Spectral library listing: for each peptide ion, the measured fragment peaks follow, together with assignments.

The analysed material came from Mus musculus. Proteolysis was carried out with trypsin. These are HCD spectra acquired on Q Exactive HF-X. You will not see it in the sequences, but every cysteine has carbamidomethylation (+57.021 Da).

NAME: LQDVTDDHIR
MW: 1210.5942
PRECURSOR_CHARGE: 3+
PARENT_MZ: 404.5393
m/z, Relative intensity, Ion
895.44, 15.0, 
855.44, 8.3, 
756.36, 89.2, y6
738.35, 7.4, y6-H2O
723.39, 7.7, 
656.33, 9.2, 
655.32, 37.8, y5
651.32, 15.5, 
623.33, 6.5, 
619.30, 6.5, 
606.37, 6.4, 
586.33, 21.7, 
552.25, 48.3, 
541.25, 50.6, y9-NH3^2+
540.76, 24.4, y9-H2O^2+
540.29, 34.0, y4
532.24, 11.0, 
524.26, 10.9, 
516.75, 9.9, 
502.76, 14.5, 
487.26, 34.8, 
485.73, 16.4, y8^2+
484.26, 8.5, 
428.22, 12.3, y7^2+
425.26, 31.4, y3
400.23, 43.9, 
383.20, 7.0, 
382.18, 9.3, 
378.69, 55.0, y6^2+
369.68, 10.2, y6-H2O^2+
362.20, 18.4, 
360.84, 9.6, 
328.16, 8.4, y5^2+
322.19, 13.2, 
303.94, 8.8, 
303.18, 9.9, 
288.20, 17.3, y2
276.63, 17.7, 
270.65, 15.1, y4^2+
262.63, 24.3, 
253.63, 11.9, 
244.09, 13.7, internal QD
242.15, 17.9, b2
237.13, 10.4, 
226.08, 7.1, 
225.12, 14.4, b2-NH3
217.13, 7.8, 
215.74, 12.8, 
215.10, 22.7, internal DV
213.13, 8.4, y3^2+
208.10, 8.4, 
201.12, 6.7, internal VT
200.62, 16.3, 
187.11, 100.0, internal DV-CO
175.12, 39.4, y1
173.13, 18.8, internal VT-CO
169.10, 6.4, 
147.11, 8.6, 
136.08, 13.6, 
131.12, 44.9, 
129.10, 30.7, 
120.08, 10.3, 
110.07, 72.9, imm H
101.07, 12.0, imm Q
END
Estimated probability: 0.99

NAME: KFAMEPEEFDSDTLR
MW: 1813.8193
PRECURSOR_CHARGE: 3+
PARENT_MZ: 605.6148
m/z, Relative intensity, Ion
1072.65, 9.3, 
1062.55, 6.8, 
1051.58, 6.6, 
982.45, 16.2, y8
975.51, 11.5, 
965.51, 12.4, 
962.43, 20.2, b8
938.49, 100.0, 
920.48, 10.0, 
904.47, 11.0, 
903.47, 5.7, 
853.40, 29.6, y7
851.46, 45.5, 
833.38, 18.7, b7
791.39, 21.3, 
790.39, 14.5, 
765.40, 11.0, 
764.39, 6.7, 
738.38, 77.5, 
706.34, 49.6, y6
678.31, 16.2, 
677.30, 15.0, 
609.34, 49.1, 
607.29, 32.4, b5
596.84, 10.8, 
596.33, 9.4, 
591.31, 43.3, y5
531.79, 16.4, 
531.29, 5.7, 
512.79, 15.4, 
510.27, 36.4, 
504.28, 13.2, y4
478.25, 7.7, b4
454.27, 6.6, 
444.28, 6.1, 
439.23, 14.4, 
389.25, 16.1, y3
359.19, 16.3, 
356.15, 11.6, internal EPE
341.18, 25.8, 
338.18, 5.8, 
323.17, 7.7, 
306.15, 10.9, 
288.20, 10.4, y2
288.13, 17.2, 
272.16, 26.0, 
263.10, 6.7, 
235.11, 9.6, 
227.14, 7.5, 
227.10, 16.0, 
217.13, 7.2, 
217.10, 13.6, 
207.11, 8.6, 
201.12, 16.9, 
199.11, 6.2, 
175.12, 22.8, y1
173.13, 10.8, 
159.08, 31.2, 
136.08, 9.6, 
131.08, 6.7, 
129.10, 11.8, 
120.08, 82.7, imm F
110.07, 16.2, 
102.06, 19.0, imm E
END
Estimated probability: 0.99

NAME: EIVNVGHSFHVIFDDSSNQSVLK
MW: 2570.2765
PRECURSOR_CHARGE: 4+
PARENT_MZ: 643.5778
m/z, Relative intensity, Ion
1239.59, 15.6, y11
1201.62, 11.5, b11-H2O
1092.52, 12.1, y10
977.49, 17.0, y9
960.38, 12.2, 
924.44, 15.1, 
898.93, 12.7, b16^2+
889.93, 32.1, b16-H2O^2+
880.92, 22.6, 
878.42, 13.4, 
862.46, 19.4, y8
855.42, 34.2, b15^2+
846.41, 61.0, b15-H2O^2+
834.45, 44.4, 
797.90, 12.4, b14^2+
788.90, 45.2, b14-H2O^2+
775.43, 71.3, y7
758.41, 21.0, y7-NH3
734.36, 16.4, 
731.39, 23.2, b7-H2O
688.40, 99.4, y6
684.82, 14.5, 
676.84, 13.2, y12^2+
671.38, 23.4, y6-NH3
666.86, 17.8, b12^2+
657.85, 35.8, b12-H2O^2+
627.30, 14.6, 
610.31, 36.9, b11^2+
601.31, 60.5, b11-H2O^2+
586.82, 18.0, 
574.36, 51.1, y5
560.78, 37.2, b10^2+
557.33, 29.6, y5-NH3
556.35, 11.8, y5-H2O
551.78, 61.5, b10-H2O^2+
545.79, 15.1, 
537.78, 13.8, 
537.31, 18.0, b5-H2O
491.21, 12.2, internal IFDD
489.25, 24.5, y9^2+
452.29, 12.3, 
446.30, 71.8, y4
439.72, 33.3, 
438.24, 15.9, b4-H2O
378.13, 13.0, internal FDD
376.19, 14.5, internal IFD
359.27, 24.2, y3
339.20, 17.7, 
324.19, 19.0, b3-H2O
260.20, 66.1, y2
243.13, 32.7, b2
225.12, 14.1, b2-H2O
215.14, 100.0, a2
214.12, 46.9, internal VN
202.08, 14.3, internal SN
197.13, 49.7, 
186.12, 32.3, internal VN-CO
147.11, 92.7, y1
130.09, 48.3, y1-NH3
129.10, 33.7, y1-H2O
129.07, 16.9, 
120.08, 39.2, imm F
110.07, 23.0, imm H
101.07, 21.7, imm Q
END
Estimated probability: 0.99